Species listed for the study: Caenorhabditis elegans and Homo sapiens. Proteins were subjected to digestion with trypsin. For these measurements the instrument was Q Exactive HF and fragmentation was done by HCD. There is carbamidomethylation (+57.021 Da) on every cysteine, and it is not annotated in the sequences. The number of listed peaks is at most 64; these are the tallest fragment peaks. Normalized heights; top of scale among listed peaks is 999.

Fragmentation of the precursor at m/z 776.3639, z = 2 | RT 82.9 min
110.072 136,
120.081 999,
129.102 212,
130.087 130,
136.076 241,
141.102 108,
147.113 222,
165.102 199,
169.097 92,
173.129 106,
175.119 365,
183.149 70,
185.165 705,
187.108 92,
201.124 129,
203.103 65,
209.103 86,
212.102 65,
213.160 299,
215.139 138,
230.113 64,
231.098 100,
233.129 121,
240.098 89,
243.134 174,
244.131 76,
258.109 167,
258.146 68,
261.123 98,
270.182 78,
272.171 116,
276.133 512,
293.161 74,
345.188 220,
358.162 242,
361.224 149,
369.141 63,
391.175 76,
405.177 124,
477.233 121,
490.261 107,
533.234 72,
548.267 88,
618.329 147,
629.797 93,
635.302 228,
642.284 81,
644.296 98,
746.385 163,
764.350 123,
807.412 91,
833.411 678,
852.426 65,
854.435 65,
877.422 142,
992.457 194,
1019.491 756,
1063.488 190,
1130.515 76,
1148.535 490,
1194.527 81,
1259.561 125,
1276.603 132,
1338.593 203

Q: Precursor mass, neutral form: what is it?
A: 1550.713 Da. Working: subtract the proton mass 1.00728 from the m/z, then multiply by 2.

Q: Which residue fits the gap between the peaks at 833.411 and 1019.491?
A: Peak-to-peak difference 186.080; matches tryptophan (W), residue mass 186.079.

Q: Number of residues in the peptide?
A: 13 residues long.

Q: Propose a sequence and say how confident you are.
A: GAFQEWSQQESVR - 99%

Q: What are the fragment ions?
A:
* 120.081 = imm F
* 1019.491 = y8+
* 833.411 = y7+
* 276.133 = b3+
* 1148.535 = y9+
* 175.119 = y1+
* 258.109 = int(QE)
* 746.385 = y6+
* 361.224 = y3+
* 618.329 = y5+
* 1276.603 = y10+
* 1259.561 = y10-NH3+
* 405.177 = int(FQE)
* 490.261 = y4+
* 629.797 = y10-H2O++
* 187.108 = int(SV)
* 169.097 = int(SV-H2O)
* 240.098 = int(QE-H2O)
* 1130.515 = y9-H2O+
* 533.234 = b5+
* 230.113 = int(QE-CO)

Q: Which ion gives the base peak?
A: m/z 120.081 = imm F; the immonium ion of phenylalanine.

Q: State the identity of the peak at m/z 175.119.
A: You are looking at y1+ at m/z 175.119, which corresponds to the last residue (R), charge 1+.

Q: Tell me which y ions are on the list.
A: y1, y3, y4, y5, y6, y7, y8, y9 and y10.

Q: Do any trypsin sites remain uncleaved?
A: No.